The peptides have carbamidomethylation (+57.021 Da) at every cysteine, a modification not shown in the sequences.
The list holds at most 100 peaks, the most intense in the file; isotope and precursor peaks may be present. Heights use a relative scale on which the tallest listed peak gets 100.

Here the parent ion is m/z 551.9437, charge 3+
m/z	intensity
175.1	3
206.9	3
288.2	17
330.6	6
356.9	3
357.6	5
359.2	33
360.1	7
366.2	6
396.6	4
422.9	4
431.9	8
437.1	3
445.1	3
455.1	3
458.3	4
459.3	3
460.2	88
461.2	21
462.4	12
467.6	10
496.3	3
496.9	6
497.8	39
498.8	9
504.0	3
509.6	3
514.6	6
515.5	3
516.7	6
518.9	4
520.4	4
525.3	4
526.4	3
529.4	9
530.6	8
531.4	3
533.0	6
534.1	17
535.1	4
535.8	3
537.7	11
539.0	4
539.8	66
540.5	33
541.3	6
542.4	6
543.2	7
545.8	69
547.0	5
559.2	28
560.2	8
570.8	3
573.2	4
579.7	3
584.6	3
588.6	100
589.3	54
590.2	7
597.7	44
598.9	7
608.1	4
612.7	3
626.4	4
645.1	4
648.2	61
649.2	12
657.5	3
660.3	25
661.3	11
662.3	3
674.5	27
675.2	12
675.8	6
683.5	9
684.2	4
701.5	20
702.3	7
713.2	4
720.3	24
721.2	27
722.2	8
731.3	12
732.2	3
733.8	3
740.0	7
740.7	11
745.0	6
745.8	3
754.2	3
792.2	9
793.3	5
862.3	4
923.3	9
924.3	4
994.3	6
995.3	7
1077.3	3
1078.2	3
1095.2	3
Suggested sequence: FSN(deam)EEIAMATVTALR
Match confidence: 0.90
PTMs: deamidation on N3; Chemical formula: C71H116N18O25S; Calculated mass: 1652.8080 Da; Matched intensity: 59%; Backbone bonds with an ion: 10 of 14; Precursor neutral mass: 1652.809 Da; Residues the ladder does not order: F1-E5
Matched peaks:
* 175.1 = y1
* 288.2 = y2
* 359.2 = y3
* 460.2 = y4
* 559.2 = y5
* 660.3 = y6
* 731.3 = y7
* 366.2 = y7++
* 862.3 = y8
* 431.9 = y8++
* 467.6 = y9++
* 608.1 = b5
* 721.2 = b6
* 792.2 = b7
* 923.3 = b8
* 994.3 = b9
* 497.8 = b9++
* 597.7 = b11++
* 648.2 = b12++
* 683.5 = b13++
* 740.7 = b14++
* 701.5 = y13-H2O++
* 1077.3 = b10-H2O
* 588.6 = y11++ or b11-H2O++
* 675.2 = b13-H2O++ or b13-NH3++
* 545.8 = precursor-H2O+++
* 360.1 = y3 13C
* 461.2 = y4 13C
* 560.2 = y5 13C
* 661.3 = y6 13C
* 722.2 = b6 13C
* 732.2 = y7 13C
* 793.3 = b7 13C
* 924.3 = b8 13C
* 1078.2 = b10-H2O 13C

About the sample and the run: The proteins had been digested by trypsin. Fragmentation by CID. Fragment tolerance: 0.5 m/z.